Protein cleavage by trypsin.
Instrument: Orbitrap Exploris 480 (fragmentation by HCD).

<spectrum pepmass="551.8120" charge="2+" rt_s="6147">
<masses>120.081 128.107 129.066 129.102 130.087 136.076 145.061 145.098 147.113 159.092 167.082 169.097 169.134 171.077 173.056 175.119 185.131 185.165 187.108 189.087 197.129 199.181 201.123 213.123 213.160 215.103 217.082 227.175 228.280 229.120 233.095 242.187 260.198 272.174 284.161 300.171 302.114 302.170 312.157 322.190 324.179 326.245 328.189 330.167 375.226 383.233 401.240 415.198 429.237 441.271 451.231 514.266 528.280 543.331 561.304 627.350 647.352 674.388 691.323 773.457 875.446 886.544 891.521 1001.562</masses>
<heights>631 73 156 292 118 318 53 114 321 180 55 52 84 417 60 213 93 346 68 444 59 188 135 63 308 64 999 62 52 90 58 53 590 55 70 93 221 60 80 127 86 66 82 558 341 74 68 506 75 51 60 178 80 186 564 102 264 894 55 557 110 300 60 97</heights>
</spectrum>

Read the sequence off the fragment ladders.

For precursor m/z 551.8120 and charge 2+: neutral mass 1101.609 Da.

The y ladder begins at 19.018 (water plus a proton) and is read from the C-terminus:
y1 147.113: +128.095 = K
y2 260.198: +113.085 = L/I
y3 375.226: +115.028 = D
y4 561.304: +186.078 = W
y5 674.388: +113.084 = L/I
y6 773.457: +99.069 = V
y7 886.544: +113.087 = L/I
y8 1001.562: +115.018 = D
Remainder from the last y ion to MH+: 101.05 = T

For the b series, read from the N-terminus and start from a proton (1.007):
b2 217.082: +216.075 = a gap that could be D + T, or E + S
b3 330.167: +113.085 = L/I
b4 429.237: +99.070 = V

The match is TDLVIWDLK (calculated mass 1101.607 Da). The steps do not tell L from I, so the letters chosen there are not shown by the ladders.

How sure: confident, 99%
Ion assignments: y1 = 147.113, y2 = 260.198, y3 = 375.226, y4 = 561.304, y5 = 674.388, y6 = 773.457, y7 = 886.544, y8 = 1001.562, b2 = 217.082, b3 = 330.167, b4 = 429.237, y1-H2O = 129.102, y1-NH3 = 130.087, y2-H2O = 242.187, b3-H2O = 312.157, a2 = 189.087, a3 = 302.170, a4 = 401.240, int LV-CO = 185.165, int DL-CO = 201.123, int LV = 213.160, int DL = 229.120, int IW-CO = 272.174, int IW = 300.171, int WD = 302.114, int LVI = 326.245, int DLV = 328.189, int IWD = 415.198, int DLVI = 441.271, int VIWD = 514.266, int IWDL = 528.280, imm(W) = 159.092